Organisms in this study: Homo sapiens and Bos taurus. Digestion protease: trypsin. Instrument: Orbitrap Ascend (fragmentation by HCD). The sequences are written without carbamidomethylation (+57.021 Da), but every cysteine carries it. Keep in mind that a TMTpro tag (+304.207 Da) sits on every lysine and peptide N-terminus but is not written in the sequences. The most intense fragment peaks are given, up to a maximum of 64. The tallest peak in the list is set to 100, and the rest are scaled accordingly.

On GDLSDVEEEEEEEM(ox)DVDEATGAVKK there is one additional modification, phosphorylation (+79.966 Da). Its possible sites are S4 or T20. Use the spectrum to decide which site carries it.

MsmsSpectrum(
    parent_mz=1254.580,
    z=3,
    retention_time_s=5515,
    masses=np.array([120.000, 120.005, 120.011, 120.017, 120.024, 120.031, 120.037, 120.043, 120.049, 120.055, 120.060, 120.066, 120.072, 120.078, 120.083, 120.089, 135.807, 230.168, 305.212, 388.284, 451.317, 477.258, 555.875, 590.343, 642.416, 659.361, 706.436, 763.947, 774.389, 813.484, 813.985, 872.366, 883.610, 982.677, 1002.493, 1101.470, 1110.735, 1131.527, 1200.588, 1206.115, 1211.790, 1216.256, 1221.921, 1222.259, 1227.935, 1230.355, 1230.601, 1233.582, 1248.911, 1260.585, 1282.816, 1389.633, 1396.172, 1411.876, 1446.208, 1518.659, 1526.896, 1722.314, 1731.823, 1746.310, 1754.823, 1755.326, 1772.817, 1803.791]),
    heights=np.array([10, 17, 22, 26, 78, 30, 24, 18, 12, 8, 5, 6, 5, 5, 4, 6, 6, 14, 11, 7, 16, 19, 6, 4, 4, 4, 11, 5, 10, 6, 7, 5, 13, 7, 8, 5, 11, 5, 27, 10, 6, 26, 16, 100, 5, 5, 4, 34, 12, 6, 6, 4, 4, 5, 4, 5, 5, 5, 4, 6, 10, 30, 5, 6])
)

The site is S4, and the peptide is written GDLS(ph)DVEEEEEEEM(ox)DVDEATGAVKK. The modification must be on S4, not on T20, to fit y_8^2 at 706.436, y_10^2 at 813.484 and y_6 at 1211.790.

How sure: 99%
Peaks accounted for:
- intact tag, 305.212
- y_1, 451.317
- b_2, 477.258
- y_5^2, 555.875
- b_3, 590.343
- b_4-H3PO4, 659.361
- y_8^2, 706.436
- y_9^2, 763.947
- b_5-H3PO4, 774.389
- y_10^2, 813.484
- y_10^2 isotope, 813.985
- b_5, 872.366
- y_2, 883.610
- y_3, 982.677
- b_7-H3PO4, 1002.493
- y_5, 1110.735
- b_8-H3PO4, 1131.527
- y_6, 1211.790
- parent-H3PO4^3, 1221.921
- parent-NH3^3, 1248.911
- b_9-H3PO4, 1260.585
- y_7, 1282.816
- b_10-H3PO4, 1389.633
- y_19^2, 1396.172
- y_8, 1411.876
- b_11-H3PO4, 1518.659
- y_9, 1526.896